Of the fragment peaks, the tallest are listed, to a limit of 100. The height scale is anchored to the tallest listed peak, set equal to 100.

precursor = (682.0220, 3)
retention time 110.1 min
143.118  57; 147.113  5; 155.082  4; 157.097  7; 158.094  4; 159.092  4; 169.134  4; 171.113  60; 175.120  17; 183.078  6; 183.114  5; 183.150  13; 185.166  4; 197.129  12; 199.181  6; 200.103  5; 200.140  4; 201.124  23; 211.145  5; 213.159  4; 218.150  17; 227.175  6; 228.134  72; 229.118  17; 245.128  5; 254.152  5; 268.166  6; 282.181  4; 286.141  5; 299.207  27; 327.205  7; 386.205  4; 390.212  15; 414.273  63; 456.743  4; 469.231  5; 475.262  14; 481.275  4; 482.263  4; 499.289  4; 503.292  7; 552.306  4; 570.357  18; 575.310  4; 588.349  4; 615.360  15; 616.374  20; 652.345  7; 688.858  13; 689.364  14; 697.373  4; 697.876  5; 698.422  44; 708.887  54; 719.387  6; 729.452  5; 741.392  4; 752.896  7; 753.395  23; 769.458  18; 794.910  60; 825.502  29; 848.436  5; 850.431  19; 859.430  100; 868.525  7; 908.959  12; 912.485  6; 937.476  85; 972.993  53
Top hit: VAGVEGDIGRLEEMLAQTR (prob. 99%)
Modifications: none
Formula: C85H146N26O30S
Calculated monoisotopic mass: 2043.0419 Da
Explained intensity: 61%
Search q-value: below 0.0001
Protein: Capsule polysaccharide export protein-like protein (Pden_1234, A1B1E5)
Location: 458-476
Taxon: Paracoccus denitrificans
Peaks accounted for: a2 at 143.118, internal GV at 157.097, y1-NH3 at 158.094, b2 at 171.113, y1 at 175.120, internal AQ at 200.103, a3 at 200.140, internal VE-CO at 201.124, b3 at 228.134, internal VE at 229.118, internal GVE at 286.141, a4 at 299.207, b4 at 327.205, y4 at 475.262, y5 at 588.349, y11²⁺ at 652.345, y12²⁺ at 708.887, y6 at 719.387, y14²⁺ at 794.910, y7 at 848.436, y15-H2O²⁺ at 850.431, y15²⁺ at 859.430, y16²⁺ at 908.959, y17²⁺ at 937.476, y18²⁺ at 972.993
Further peaks fit a co-eluting peptide: GTLNISTATAFVVAGAGVPVAK, 3+, precursor 682.05. Ions: y1 at 147.113, y2 at 218.150, b4 at 386.205, y4 at 414.273, b5 at 499.289, y8 at 698.422, y9 at 769.458, y10 at 868.525

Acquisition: Species: Paracoccus denitrificans PD1222. Recorded for this sample: strain: PD1222; material: cells; time: mid-exponential phase; extract: SDS lysate, tryptic peptides (SP3). The digestion used trypsin. For these measurements the instrument was Q Exactive.